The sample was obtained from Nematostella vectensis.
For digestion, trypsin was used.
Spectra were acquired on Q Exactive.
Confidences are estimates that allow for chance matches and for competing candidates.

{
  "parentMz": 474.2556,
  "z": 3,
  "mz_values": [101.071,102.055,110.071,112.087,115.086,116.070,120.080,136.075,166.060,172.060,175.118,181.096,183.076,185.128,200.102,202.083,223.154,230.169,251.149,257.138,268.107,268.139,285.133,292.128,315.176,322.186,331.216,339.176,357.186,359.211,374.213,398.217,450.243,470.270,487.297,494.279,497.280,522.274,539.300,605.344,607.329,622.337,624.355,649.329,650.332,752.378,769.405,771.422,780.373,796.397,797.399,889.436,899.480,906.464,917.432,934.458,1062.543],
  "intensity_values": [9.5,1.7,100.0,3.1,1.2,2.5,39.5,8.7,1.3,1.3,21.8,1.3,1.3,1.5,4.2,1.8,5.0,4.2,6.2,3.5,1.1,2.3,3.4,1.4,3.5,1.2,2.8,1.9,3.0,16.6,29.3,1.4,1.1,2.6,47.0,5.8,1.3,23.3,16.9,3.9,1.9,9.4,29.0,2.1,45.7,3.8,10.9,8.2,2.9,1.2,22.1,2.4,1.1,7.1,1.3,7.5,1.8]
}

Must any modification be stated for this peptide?
Yes (a TMT 6/10/11-plex tag on the N-terminus).

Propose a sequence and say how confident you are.
[+229.1629]-EYQFHLAQR, very high, 99%

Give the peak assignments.
101.071: immonium Q, 102.055: immonium E, 110.071: immonium H, 112.087: immonium R-NH3, 120.080: immonium F, 136.075: immonium Y, 175.118: y(1), 185.128: internal-LA, 200.102: internal-AQ, 223.154: internal-HL-CO, 230.169: tag ion, 251.149: internal-HL, 257.138: internal-FH-CO, 285.133: internal-FH, 292.128: internal-YQ, 322.186: internal-HLA, 331.216: a(1), 357.186: y(3)-NH3, 359.211: b(1), 374.213: y(3), 398.217: internal-FHL, 450.243: y(7)(2+), 470.270: y(4)-NH3, 487.297: y(4), 494.279: a(2), 522.274: b(2), 607.329: y(5)-NH3, 622.337: a(3), 624.355: y(5), 650.332: b(3), 769.405: a(4), 771.422: y(6), 780.373: b(4)-NH3, 797.399: b(4), 899.480: y(7), 906.464: a(5), 917.432: b(5)-NH3, 934.458: b(5), 1062.543: y(8)

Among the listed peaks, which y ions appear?
y1, y3, y4, y5, y6, y7 and y8.